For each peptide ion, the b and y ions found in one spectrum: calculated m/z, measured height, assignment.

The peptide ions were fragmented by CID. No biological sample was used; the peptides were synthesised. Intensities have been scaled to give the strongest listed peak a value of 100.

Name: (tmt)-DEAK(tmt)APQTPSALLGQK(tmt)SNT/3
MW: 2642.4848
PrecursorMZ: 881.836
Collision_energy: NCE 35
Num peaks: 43
345.197 11 b1
451.771 11 b4^2+
474.240 11 b2
487.290 21 b5^2+
535.816 8 b6^2+
545.277 5 b3
599.845 46 b7^2+
624.361 1 y10^2+
650.369 75 b8^2+
672.888 12 y11^2+
678.398 18 y4
698.895 2 b9^2+
723.412 3 y12^2+
742.411 29 b10^2+
777.930 42 b11^2+
787.441 1 y13^2+
806.457 14 y5
834.472 100 b12^2+
835.967 26 y14^2+
863.478 83 y6
871.486 2 y15^2+
891.014 18 b13^2+
902.535 8 b4
919.525 12 b14^2+
973.572 26 b5
976.562 39 y7
983.554 7 b15^2+
1050.115 5 y16^2+
1070.625 3 b6
1085.633 23 y17^2+
1089.646 18 y8
1150.155 16 y18^2+
1160.684 11 y9
1162.183 5 b16^2+
1198.683 12 b7
1247.716 6 y10
1299.731 11 b8
1344.768 44 y11
1445.816 9 y12
1554.853 1 b11
1667.937 1 b12
1670.927 10 y14
1741.965 2 y15

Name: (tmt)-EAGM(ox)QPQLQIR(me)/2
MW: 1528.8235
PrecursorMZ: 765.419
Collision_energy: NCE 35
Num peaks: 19
302.219 8 y2
336.214 2 y5^2+
359.213 100 b1
430.250 79 b2
448.769 7 y7^2+
487.271 31 b3
543.361 22 y4
586.316 5 y10^2+
634.307 51 b4
671.420 27 y5
768.473 35 y6
859.418 2 b6
896.531 57 y7
987.477 28 b7
1043.567 12 y8
1100.561 84 b8
1171.625 82 y10
1228.619 34 b9
1341.703 59 b10

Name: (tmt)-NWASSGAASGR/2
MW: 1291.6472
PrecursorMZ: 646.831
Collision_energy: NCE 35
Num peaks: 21
231.127 2 y5^2+
232.140 3 y2
303.154 3 y7^2+
319.172 7 y3
344.213 72 b1
390.210 9 y4
461.247 6 y5
518.268 20 y6
530.292 58 b2
601.330 64 b3
605.300 30 y7
688.362 31 b4
692.332 70 y8
763.369 100 y9
775.394 17 b5
832.415 27 b6
903.452 57 b7
949.449 84 y10
974.489 49 b8
1061.521 23 b9
1118.543 25 b10

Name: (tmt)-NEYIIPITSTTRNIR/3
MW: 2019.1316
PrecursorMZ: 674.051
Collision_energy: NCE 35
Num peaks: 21
344.213 10 b1
402.246 10 y3
473.256 30 b2
474.765 10 y8^2+
531.307 5 y9^2+
558.347 10 y4
579.833 40 y10^2+
636.319 50 b3
659.395 100 y5
692.917 15 y12^2+
749.403 65 b4
760.442 5 y6
774.449 55 y13^2+
809.954 10 b12^2+
838.970 45 y14^2+
847.474 15 y7
862.487 75 b5
866.975 20 b13^2+
923.517 60 b14^2+
948.522 5 y8
1158.659 5 y10

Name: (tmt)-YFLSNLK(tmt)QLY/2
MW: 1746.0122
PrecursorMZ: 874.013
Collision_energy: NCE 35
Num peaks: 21
393.234 15 b1
423.224 5 y3
504.308 1 y6^2+
540.302 17 b2
547.824 5 y7^2+
604.366 2 y8^2+
653.386 12 b3
662.905 30 b7^2+
726.934 100 b8^2+
740.418 8 b4
780.482 12 y4
783.476 66 b9^2+
854.461 7 b5
893.566 8 y5
967.545 7 b6
1007.609 6 y6
1094.641 22 y7
1207.725 16 y8
1324.803 2 b7
1354.793 14 y9
1452.861 1 b8

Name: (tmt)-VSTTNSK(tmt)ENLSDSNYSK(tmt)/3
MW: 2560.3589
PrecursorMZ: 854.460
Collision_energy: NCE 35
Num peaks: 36
329.239 11 b1
376.276 8 y1
416.271 5 b2
463.308 12 y2
517.318 4 b3
588.853 8 b7^2+
618.366 3 b4
626.371 11 y3
653.374 26 b8^2+
710.396 44 b9^2+
732.409 7 b5
740.414 9 y4
766.938 29 b10^2+
810.454 24 b11^2+
819.441 9 b6
827.446 90 y5
867.967 100 b12^2+
871.970 6 y11^2+
911.483 8 b13^2+
915.486 9 y12^2+
942.473 13 y6
968.505 24 b14^2+
972.507 8 y13^2+
1023.031 6 y14^2+
1029.505 22 y7
1050.036 14 b15^2+
1073.555 15 y15^2+
1093.552 9 b16^2+
1117.071 57 y16^2+
1142.589 9 y8
1176.699 3 b7
1256.632 10 y9
1305.741 2 b8
1385.675 3 y10
1419.784 1 b9
1734.927 3 b12

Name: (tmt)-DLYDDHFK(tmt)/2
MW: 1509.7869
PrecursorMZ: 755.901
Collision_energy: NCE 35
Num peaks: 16
345.197 15 b1
376.276 18 y1
445.732 2 y5^2+
458.281 9 b2
523.344 19 y2
583.806 6 y7^2+
621.345 10 b3
660.403 96 y3
736.371 52 b4
775.430 34 y4
851.398 100 b5
890.457 10 y5
988.457 11 b6
1053.520 12 y6
1135.526 9 b7
1166.604 12 y7

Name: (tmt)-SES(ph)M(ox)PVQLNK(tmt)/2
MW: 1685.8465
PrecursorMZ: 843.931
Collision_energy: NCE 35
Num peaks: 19
317.202 8 b1
376.276 30 y1
446.245 38 b2
464.295 7 y6^2+
490.319 27 y2
603.403 33 y3
613.243 8 b3
685.833 5 y9^2+
731.461 25 y4
760.279 9 b4
830.530 6 y5
927.582 100 y6
956.400 12 b6
1074.618 46 y7
1084.458 15 b7
1197.542 13 b8
1241.616 12 y8
1311.585 12 b9
1370.659 3 y9

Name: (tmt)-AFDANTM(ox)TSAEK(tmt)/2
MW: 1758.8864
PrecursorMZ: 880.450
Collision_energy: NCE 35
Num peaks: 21
301.207 6 b1
376.276 18 y1
448.276 7 b2
505.318 6 y2
506.763 2 y7^2+
563.303 100 b3
576.355 8 y3
634.340 6 b4
663.387 6 y4
748.383 12 b5
764.435 11 y5
911.471 4 y6
996.466 3 b7
1012.518 5 y7
1097.513 2 b8
1126.561 10 y8
1197.598 52 y9
1255.583 4 b10
1312.625 4 y10
1384.625 10 b11
1459.694 7 y11

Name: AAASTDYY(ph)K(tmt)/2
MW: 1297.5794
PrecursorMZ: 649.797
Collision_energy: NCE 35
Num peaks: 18
214.119 4 b3
301.151 7 b4
376.276 44 y1
402.198 7 b5
449.201 14 y4^2+
499.725 25 y5^2+
517.225 22 b6
543.241 61 y6^2+
578.760 44 y7^2+
614.278 23 y8^2+
619.305 100 y2
680.289 12 b7
782.369 68 y3
897.396 76 y4
923.318 12 b8
998.443 33 y5
1085.475 10 y6
1156.512 1 y7

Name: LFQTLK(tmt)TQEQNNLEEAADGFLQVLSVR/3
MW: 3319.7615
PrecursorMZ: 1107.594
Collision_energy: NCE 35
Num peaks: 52
361.219 20 y3
474.303 17 y4
573.372 17 y5
595.361 1 b8^2+
603.350 1 b5
659.882 1 b9^2+
701.430 27 y6
702.878 13 y13^2+
767.399 2 y14^2+
780.933 4 b11^2+
814.515 35 y7
823.941 2 y15^2+
837.954 10 b12^2+
880.963 2 y16^2+
894.496 30 b13^2+
959.018 24 b14^2+
960.608 17 b6
961.583 18 y8
1002.013 5 y18^2+
1018.604 73 y9
1023.539 23 b15^2+
1059.057 32 b16^2+
1061.656 6 b7
1066.535 4 y19^2+
1094.576 11 b17^2+
1130.564 1 y20^2+
1133.631 38 y10
1152.089 27 b18^2+
1180.600 12 b19^2+
1189.714 11 b8
1204.668 34 y11
1254.134 26 b20^2+
1275.706 23 y12
1310.676 26 b21^2+
1318.757 11 b9
1359.717 10 y22^2+
1374.706 6 b22^2+
1404.748 21 y13
1416.259 20 y23^2+
1424.240 49 b23^2+
1446.815 6 b10
1466.782 1 y24^2+
1480.782 100 b24^2+
1524.298 15 b25^2+
1530.812 1 y25^2+
1533.791 18 y14
1560.858 5 b11
1573.832 21 b26^2+
1646.875 5 y15
1674.901 4 b12
1787.985 4 b13
1917.028 1 b14

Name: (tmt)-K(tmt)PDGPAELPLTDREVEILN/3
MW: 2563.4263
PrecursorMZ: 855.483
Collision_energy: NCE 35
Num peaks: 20
400.258 100 b3^2+
428.768 6 b4^2+
512.813 12 b6^2+
577.335 97 b7^2+
587.340 12 y5
633.877 100 b8^2+
738.945 6 b10^2+
789.469 6 b11^2+
799.508 21 b3
806.433 9 y14^2+
846.982 12 b12^2+
872.484 6 y7
940.984 6 y17^2+
989.510 6 y18^2+
1039.088 15 b15^2+
1088.558 6 y9
1153.662 6 b7
1266.746 6 b8
1298.695 21 y11
1765.933 6 y16

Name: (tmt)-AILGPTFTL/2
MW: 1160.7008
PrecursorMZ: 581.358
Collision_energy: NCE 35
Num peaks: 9
233.150 42 y2
301.207 4 b1
380.218 12 y3
414.291 31 b2
527.375 62 b3
635.340 54 y6
748.424 23 y7
782.497 27 b6
929.566 100 b7

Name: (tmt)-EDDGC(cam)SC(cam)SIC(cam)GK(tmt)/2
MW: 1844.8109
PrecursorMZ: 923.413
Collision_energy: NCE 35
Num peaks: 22
359.213 8 b1
376.276 6 y1
433.297 12 y2
474.240 33 b2
589.267 91 b3
593.328 29 y3
646.288 4 b4
706.412 8 y4
793.444 15 y5
806.319 8 b5
893.351 4 b6
953.475 10 y6
1040.507 16 y7
1053.381 6 b7
1140.413 10 b8
1200.537 5 y8
1253.498 11 b9
1257.559 100 y9
1372.586 25 y10
1413.528 7 b10
1470.550 5 b11
1487.613 10 y11